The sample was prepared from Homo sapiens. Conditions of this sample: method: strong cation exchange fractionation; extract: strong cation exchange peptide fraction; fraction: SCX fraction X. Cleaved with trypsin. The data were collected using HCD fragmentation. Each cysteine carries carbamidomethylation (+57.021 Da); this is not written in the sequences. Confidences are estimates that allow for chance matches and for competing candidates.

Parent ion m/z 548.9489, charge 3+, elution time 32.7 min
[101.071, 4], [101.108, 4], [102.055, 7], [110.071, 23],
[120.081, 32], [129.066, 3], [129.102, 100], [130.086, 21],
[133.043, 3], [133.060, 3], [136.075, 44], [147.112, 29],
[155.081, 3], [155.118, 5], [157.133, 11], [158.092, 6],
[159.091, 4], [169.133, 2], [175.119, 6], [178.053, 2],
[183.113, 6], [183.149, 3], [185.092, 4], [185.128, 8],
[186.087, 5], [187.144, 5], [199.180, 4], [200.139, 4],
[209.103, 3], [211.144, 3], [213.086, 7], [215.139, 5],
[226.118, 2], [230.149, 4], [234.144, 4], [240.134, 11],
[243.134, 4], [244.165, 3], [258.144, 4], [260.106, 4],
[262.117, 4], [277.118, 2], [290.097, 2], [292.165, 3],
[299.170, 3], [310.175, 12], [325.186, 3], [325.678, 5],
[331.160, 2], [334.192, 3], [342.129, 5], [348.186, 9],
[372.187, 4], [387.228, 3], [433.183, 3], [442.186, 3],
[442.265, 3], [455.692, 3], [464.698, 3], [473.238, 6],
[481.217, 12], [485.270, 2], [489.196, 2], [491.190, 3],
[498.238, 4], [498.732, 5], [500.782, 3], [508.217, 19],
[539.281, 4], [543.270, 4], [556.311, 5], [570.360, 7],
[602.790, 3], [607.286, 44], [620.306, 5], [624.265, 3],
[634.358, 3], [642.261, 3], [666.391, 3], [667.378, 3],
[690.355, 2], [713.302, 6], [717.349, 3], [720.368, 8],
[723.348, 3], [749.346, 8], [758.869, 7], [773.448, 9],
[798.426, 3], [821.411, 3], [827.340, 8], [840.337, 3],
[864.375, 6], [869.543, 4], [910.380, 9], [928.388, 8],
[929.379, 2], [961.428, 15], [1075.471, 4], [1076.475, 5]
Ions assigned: 147.112 y1 +K, 310.175 y2 +Y, 473.238 y3 +Y, 620.306 y4 +F, 749.346 y5 +E, 864.375 y6 +D, 961.428 y7 +P, 481.217 y7(2+), 1075.471 y8 +N, 723.348 y11(2+) +LEK, 758.869 y12(2+) +A, 200.139 b2 +KA, 442.265 b4 +LE, 570.360 b5 +K, 129.102 y1-H2O, 130.086 y1-NH3, 292.165 y2-H2O, 183.113 b2-NH3, 666.391 b6-H2O, 667.378 b6-NH3, 334.192 b6-NH3(2+), 101.108 a1, 543.270 prec-NH3(3+), 342.129 int PDE, 372.187 int EKN, 485.270 int LEKN, 489.196 int PDEF, 102.055 immonium E, 120.081 immonium F, 136.075 immonium Y, 1076.475 y8 M+1
Top candidate: KALEKNPDEFYYK
Assignment confidence: almost certain, 99%
Other candidates: none close
Elemental formula: C77H113N17O23 | Explained intensity: 50% | Bonds covered: 11 of 12 | Protein match: Probable U3 small nucleolar RNA-associated protein 11 (UTP11, Q9Y3A2) | Protein positions: 57-69 | Precursor neutral mass: 1643.825 Da | Order taken from the database: L3-E4